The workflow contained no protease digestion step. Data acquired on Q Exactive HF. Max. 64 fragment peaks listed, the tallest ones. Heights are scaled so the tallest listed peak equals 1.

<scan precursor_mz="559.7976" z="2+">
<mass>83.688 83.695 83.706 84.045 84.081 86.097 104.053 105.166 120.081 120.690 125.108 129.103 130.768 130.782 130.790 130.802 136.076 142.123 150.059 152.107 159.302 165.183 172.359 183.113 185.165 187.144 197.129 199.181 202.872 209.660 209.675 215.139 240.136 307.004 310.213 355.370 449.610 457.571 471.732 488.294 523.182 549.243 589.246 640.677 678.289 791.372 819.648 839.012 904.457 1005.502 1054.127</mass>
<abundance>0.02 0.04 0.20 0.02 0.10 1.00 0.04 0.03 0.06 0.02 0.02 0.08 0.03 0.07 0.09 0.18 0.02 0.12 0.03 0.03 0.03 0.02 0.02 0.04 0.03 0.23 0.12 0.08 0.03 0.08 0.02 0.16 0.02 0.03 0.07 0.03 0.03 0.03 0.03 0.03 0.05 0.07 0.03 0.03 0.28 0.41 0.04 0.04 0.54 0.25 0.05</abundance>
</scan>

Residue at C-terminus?
Residue: methionine (M).

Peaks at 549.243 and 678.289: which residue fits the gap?
Measured gap 129.046 versus residue mass 129.043: a match to glutamate (E).

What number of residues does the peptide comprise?
9 residues.

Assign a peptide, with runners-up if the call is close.
ITLIERENM
P(correct): 0.99

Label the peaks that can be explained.
imm. L/I = 86.097, y7 = 904.457, y6 = 791.372, y5 = 678.289, y8 = 1005.502, a2 = 187.144, b2 = 215.139, b2-H2O = 197.129, y4 = 549.243, b3-H2O = 310.213, imm. M = 104.053, y1 = 150.059, imm. E-H2O = 84.045

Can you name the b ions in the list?
b2.

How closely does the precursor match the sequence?
By calculation the m/z is 559.7973, which means an error of +0.4 ppm.